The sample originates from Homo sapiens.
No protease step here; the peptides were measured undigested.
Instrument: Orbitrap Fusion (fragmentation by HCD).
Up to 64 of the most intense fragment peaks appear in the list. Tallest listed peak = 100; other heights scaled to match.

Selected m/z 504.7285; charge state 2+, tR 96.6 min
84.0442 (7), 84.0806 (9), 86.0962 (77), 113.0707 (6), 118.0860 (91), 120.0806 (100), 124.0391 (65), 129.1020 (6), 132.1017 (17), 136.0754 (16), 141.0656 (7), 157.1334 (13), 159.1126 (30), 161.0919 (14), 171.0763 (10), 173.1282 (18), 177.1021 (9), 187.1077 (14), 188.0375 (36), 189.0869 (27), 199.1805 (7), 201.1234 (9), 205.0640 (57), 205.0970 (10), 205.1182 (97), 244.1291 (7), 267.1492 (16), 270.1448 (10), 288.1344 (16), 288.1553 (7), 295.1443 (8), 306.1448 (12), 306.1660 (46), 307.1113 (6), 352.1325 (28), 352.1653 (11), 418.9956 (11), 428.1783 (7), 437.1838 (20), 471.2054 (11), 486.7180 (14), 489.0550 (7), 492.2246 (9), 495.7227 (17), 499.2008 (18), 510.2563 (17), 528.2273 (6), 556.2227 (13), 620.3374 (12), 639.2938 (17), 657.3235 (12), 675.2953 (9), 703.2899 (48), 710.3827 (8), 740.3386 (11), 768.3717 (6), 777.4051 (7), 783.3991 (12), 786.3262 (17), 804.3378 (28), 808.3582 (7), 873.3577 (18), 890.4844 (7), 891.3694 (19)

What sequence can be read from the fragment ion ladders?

Precursor m/z 504.7285, charge 2+, neutral mass 1007.442 Da.

y series, read from the C-terminus, beginning at water plus a proton (19.018):
y1 118.0860: +99.0682 = V
y2 205.1182: +87.0322 = S
y3 306.1660: +101.0478 = T
y5 510.2563: +204.0903 = possibly F + G (order not shown)
y6 657.3235: +147.0672 = F
Gap between the last y ion and the whole peptide (MH+): 351.13 = a gap, left open

In the b series, reading runs from the N-terminus and begins at a proton (1.007):
b2 205.0640: +204.0567 = possibly C + T, or G + M(+15.99) (order not shown)
b3 352.1325: +147.0685 = F
b4 499.2008: +147.0683 = F
b5 556.2227: +57.0219 = G
b6 703.2899: +147.0672 = F
b7 804.3378: +101.0479 = T
b8 891.3694: +87.0316 = S
From the final b ion to the whole peptide (MH+ minus water): 99.07 = V

These steps get as far as <204.0567>FFGFTSV, leaving the gaps open.

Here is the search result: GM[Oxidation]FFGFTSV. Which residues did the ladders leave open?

204.0567: GM[Oxidation], 204.057 by calculation
The whole peptide comes to 1007.442 Da, against 1007.442 measured.

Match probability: 99%
Interpreted peaks: 118.09 y(1), 120.08 F immonium, 141.07 b(2)-CH4SO, 161.09 internal-TS-CO, 171.08 internal-TS-H2O, 177.10 internal-FG-CO, 187.11 y(2)-H2O, 189.09 internal-TS, 205.06 b(2), 205.10 internal-FG, 205.12 y(2), 267.15 internal-FF-CO, 288.13 b(3)-CH4SO, 288.16 y(3)-H2O, 295.14 internal-FF, 306.14 internal-GFT, 306.17 y(3), 352.13 b(3), 352.17 internal-FFG, 471.21 a(4), 492.22 b(5)-CH4SO, 495.72 parent-H2O²⁺, 499.20 b(4), 510.26 y(5), 528.23 a(5), 556.22 b(5), 639.29 b(6)-CH4SO, 657.32 y(6), 675.30 a(6), 703.29 b(6), 740.34 b(7)-CH4SO, 786.33 b(7)-H2O, 804.34 b(7), 873.36 b(8)-H2O, 891.37 b(8)